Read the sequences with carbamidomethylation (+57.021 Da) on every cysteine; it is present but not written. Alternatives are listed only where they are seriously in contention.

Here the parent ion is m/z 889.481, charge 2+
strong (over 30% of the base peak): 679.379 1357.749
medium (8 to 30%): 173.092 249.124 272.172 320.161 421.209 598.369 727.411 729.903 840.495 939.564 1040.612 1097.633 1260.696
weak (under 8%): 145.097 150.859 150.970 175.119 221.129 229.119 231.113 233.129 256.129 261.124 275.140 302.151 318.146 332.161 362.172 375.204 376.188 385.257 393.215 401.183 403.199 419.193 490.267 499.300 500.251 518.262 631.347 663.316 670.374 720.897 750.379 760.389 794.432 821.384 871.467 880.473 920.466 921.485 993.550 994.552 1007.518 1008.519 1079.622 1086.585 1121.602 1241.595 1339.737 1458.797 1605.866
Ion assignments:
175.119  y1 +R
272.172  y2 +P
385.257  y3 +I
499.300  y4 +N
598.369  y5 +V
727.411  y6 +E
840.495  y7 +L
939.564  y8 +V
1040.612  y9 +T
1097.633  y10 +G
1260.696  y11 +Y
1357.749  y12 +P
679.379  y12 2+
1458.797  y13 +T
729.903  y13 2+
1605.866  y14 +F
173.092  b2 +TA
320.161  b3 +F
421.209  b4 +T
518.262  b5 +P
1079.622  y10-H2O
1339.737  y12-H2O
670.374  y12-H2O 2+
720.897  y13-H2O 2+
794.432  y14-H2O 2+
302.151  b3-H2O
403.199  b4-H2O
500.251  b5-H2O
663.316  b6-H2O
821.384  b8-H2O
145.097  a2
393.215  a4
490.267  a5
880.473  prec-H2O 2+
221.129  FT-CO internal
229.119  EV internal
231.113  FT-H2O internal
233.129  PY-CO internal
249.124  FT internal
261.124  PY internal
318.146  PYG internal
362.172  TPY internal
419.193  TPYG internal
631.347  PYGTVL internal
ID: TAFTPYGTVLEVNIPR
Confidence in the match: very high, 99%
Runners-up: nothing close
Modifications: none
Chemical formula: C82H128N20O24
Calculated mass: 1776.9410 Da
Matched intensity: 91%
Cleavages seen: 14 of 15
Precursor neutral mass: 1776.947 Da

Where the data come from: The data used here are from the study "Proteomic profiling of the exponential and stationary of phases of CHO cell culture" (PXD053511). Taxonomy: Cricetulus griseus. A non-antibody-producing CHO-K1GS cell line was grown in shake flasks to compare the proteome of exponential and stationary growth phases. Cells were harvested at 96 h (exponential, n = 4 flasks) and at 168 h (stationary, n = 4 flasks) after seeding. Conditions of this sample: strain: CHO-K1GS (non-antibody producing); material: cell pellet; medium: CD FortiCHO with 4 mM L-glutamine; treatment: cycloheximide before harvest; dose: 100 µg/ml for 5 min; time: 96 h (exponential phase). Peptides were produced with trypsin as the protease. Instrument: Orbitrap Eclipse (fragmentation by HCD).